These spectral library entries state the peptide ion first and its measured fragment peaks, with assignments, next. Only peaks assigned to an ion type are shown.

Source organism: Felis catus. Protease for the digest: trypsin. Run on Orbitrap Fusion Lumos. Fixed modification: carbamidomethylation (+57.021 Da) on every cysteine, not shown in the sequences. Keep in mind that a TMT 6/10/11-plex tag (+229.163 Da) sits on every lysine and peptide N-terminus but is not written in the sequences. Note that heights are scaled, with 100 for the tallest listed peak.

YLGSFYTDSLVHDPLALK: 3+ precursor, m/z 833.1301
110.071 26 immonium H
120.081 3 immonium F
136.075 15 immonium Y
230.170 16 tag ion
237.135 4 int(VH)
253.093 28 int(HD)
282.181 4 int(PLA)
352.162 7 int(VHD)
365.239 3 a1
376.276 22 y1
393.234 8 b1
489.360 18 y2
506.318 10 b2
511.814 6 y7^2+
560.397 20 y3
563.339 5 b3
650.371 14 b4
673.481 7 y4
769.443 4 y12^2+
770.534 100 y5
797.439 35 b5
864.427 14 b13^2+
885.561 19 y6
932.506 3 a6
960.503 19 b6
1022.618 12 y7
1061.551 6 b7
1176.577 21 b8
1245.598 13 b9-H2O
1263.608 21 b9
1348.699 4 a10
1358.685 5 b10-H2O
1376.692 14 b10
1475.761 13 b11
Estimated confidence: 99%

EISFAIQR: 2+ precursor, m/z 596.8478
101.071 8 immonium Q
120.080 14 immonium F
158.092 7 y1-NH3
175.118 42 y1
230.170 37 tag ion
286.150 15 y2-NH3
306.145 6 int(SFA)
331.217 13 a1
359.212 29 b1
399.237 8 y3-NH3
416.261 7 y3
444.303 5 a2
472.295 9 b2
559.328 20 b3
587.842 10 precursor-H2O^2+
678.405 8 a4
706.396 50 b4
721.397 16 y6
777.432 100 b5
834.481 35 y7
890.515 36 b6
1018.571 14 b7
Estimated confidence: 99%

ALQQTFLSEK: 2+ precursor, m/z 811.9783
230.170 100 tag ion
301.207 31 b1
376.276 56 y1
414.291 50 b2
542.348 26 b3
592.350 52 y3
705.430 28 y4
771.451 25 b5
852.500 28 y5
953.546 22 y6
1031.604 30 b7
1209.658 24 y8
1247.674 25 b9
Estimated confidence: 99%

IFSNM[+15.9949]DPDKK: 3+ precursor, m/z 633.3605
230.170 19 tag ion
315.259 7 a1
343.254 9 b1
367.270 19 y2^2+
376.275 5 y1
473.310 96 y4^2+
490.322 5 b2
577.353 3 b3
612.027 100 precursor-CH4SO^3+
663.403 4 a4
691.396 4 b4
746.414 11 y9-CH4SO^2+
778.412 3 y9^2+
889.460 36 b6-CH4SO
945.611 4 y4
953.457 9 b6
1101.541 5 b8-CH4SO
Estimated confidence: 99%

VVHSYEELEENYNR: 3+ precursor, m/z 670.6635
110.071 48 immonium H
136.075 51 immonium Y
175.119 43 y1
230.170 100 tag ion
283.187 65 b3^2+
301.244 22 a1
317.698 49 b4-H2O^2+
326.703 63 b4^2+
329.238 37 b1
408.234 20 b5^2+
428.307 74 b2
472.756 36 b6^2+
537.277 50 b7^2+
565.365 36 b3
566.268 24 y4
652.399 34 b4
695.310 43 y5
824.353 68 y6
937.438 61 y7
1066.478 30 y8
1195.520 35 y9
Estimated confidence: 99%

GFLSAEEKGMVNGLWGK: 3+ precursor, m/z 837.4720
120.081 14 immonium F
230.170 100 tag ion
376.275 55 y1
433.297 46 y2
434.260 21 b2
619.376 45 y3
634.373 15 b4
705.413 16 b5
754.909 31 b10^2+
804.443 16 b11^2+
831.462 15 precursor-H2O^3+
831.794 25 precursor-NH3^3+
861.467 28 b12^2+
889.978 28 b13^2+
903.519 26 y6
946.516 28 b14^2+
1039.078 15 y15^2+
1190.658 24 y9
Estimated confidence: 99%